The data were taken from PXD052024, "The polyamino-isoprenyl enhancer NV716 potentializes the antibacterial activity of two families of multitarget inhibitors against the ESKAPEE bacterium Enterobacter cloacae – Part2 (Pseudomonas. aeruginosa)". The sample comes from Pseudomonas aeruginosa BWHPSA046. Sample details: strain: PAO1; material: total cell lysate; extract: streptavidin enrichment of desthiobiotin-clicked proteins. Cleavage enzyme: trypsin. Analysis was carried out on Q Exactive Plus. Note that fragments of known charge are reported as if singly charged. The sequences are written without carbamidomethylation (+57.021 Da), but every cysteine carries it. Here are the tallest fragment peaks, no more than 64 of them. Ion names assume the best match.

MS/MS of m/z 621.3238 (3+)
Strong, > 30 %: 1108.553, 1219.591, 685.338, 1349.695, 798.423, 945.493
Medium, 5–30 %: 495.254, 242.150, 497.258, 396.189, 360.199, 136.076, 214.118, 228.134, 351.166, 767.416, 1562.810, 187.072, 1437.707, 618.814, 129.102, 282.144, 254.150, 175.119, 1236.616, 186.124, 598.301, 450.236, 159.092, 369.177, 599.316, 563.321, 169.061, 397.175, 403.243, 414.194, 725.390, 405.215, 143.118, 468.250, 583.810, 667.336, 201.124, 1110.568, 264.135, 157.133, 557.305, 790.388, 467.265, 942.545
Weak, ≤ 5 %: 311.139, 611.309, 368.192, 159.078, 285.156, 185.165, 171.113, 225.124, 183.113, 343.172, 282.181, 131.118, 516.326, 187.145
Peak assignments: no assignments
Candidate sequences: not identified
Observed mass: 1860.950 Da